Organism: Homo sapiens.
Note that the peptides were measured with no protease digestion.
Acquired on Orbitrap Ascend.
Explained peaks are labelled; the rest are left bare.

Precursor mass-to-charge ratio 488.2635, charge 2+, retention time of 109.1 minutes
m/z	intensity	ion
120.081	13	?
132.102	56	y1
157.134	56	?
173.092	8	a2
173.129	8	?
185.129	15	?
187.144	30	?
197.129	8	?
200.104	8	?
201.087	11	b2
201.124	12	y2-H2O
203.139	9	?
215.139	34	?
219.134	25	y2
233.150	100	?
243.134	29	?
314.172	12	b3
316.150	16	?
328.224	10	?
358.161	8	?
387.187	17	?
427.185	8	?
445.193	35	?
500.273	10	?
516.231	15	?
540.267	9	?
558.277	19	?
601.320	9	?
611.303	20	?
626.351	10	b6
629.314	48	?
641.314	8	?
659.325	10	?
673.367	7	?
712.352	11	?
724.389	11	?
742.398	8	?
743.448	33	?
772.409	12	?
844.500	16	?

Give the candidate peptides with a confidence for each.
AEIAQLMSL, probability 99%

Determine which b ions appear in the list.
b2, b3 and b6.

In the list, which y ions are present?
y1 and y2.

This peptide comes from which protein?
Heat shock protein HSP 90-alpha A2 (HSP90AA2P, Q14568), residues 24 to 32 (shared; other genes: 3).

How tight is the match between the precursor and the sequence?
Theoretical m/z = 488.2626, thus error = +1.8 ppm.